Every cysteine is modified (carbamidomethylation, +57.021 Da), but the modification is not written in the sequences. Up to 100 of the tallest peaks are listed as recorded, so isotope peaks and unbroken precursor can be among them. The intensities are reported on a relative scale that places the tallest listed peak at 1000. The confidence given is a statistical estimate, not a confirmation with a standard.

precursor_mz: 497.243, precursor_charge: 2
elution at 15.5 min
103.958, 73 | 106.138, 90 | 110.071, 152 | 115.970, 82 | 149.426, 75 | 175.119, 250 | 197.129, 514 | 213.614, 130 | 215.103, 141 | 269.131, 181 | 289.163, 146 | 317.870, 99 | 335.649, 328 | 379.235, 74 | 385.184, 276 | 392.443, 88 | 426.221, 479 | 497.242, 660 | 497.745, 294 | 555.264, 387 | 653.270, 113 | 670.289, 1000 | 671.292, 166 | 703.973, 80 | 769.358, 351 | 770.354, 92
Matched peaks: 670.289 (y5), 497.242 (p++), 197.129 (a2), 426.221 (y3), 555.264 (y4), 769.358 (y6), 335.649 (y5++), 497.745 (p++ 13C), 385.184 (y6++), 175.119 (y1), 269.131 (y4-H2O++), 671.292 (y5 13C), 110.071 (Imm-H), 289.163 (y2), 215.103 (int. VD), 653.270 (y5-NH3)
Candidates, best first:
* [Gln->pyro-Glu]-QIVDEHNR, 99%
Modifications: cyclisation to pyroglutamate on the N-terminus
Molecular formula: C41H64N14O15
Monoisotopic mass: 992.4676 Da
Backbone bonds with an ion: 6 of 7
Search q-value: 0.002
Protein: SCP domain-containing protein (RvY_16815-1, A0A1D1VZW9)
Neutral mass: 992.471 Da
Stretches of unproven order: Q1-I2

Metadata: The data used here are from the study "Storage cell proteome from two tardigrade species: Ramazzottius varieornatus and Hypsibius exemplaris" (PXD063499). Species in the dataset: Ramazzottius varieornatus and Hypsibius exemplaris. Recorded for this sample: material: storage cells; treatment: starved 48 h. Proteolytic enzyme: trypsin. Tandem mass spectra were obtained on Orbitrap Exploris 480 by means of HCD fragmentation.